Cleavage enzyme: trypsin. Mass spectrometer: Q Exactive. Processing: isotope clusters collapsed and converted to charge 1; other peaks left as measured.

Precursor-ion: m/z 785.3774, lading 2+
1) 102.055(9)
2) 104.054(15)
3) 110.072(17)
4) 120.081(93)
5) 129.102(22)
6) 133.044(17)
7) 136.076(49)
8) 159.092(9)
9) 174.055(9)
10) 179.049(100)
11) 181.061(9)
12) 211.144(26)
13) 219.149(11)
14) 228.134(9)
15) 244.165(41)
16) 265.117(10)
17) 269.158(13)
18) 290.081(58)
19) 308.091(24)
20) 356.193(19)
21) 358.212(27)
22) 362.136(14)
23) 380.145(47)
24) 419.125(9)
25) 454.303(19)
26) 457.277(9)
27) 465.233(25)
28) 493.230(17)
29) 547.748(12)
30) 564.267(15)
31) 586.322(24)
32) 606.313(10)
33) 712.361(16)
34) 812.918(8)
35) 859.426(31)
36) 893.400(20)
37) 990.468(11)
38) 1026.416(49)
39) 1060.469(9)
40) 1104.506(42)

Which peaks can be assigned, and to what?
102.06 = imm(E) | 120.08 = imm(F) | 133.04 = imm(C(cam)) | 136.08 = imm(Y) | 179.05 = y1 | 211.14 = internal PL | 265.12 = b2 | 290.08 = y2-H2O | 308.09 = y2 | 358.21 = internal PLF | 362.14 = b3-H2O | 380.15 = b3 | 419.13 = y3-H2O | 457.28 = internal PLFV | 465.23 = a4 | 493.23 = b4 | 586.32 = internal PLFVE | 606.31 = b5 | 893.40 = y7

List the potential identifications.
1. YTDIIAPLFVEEC(+57.02): 0.99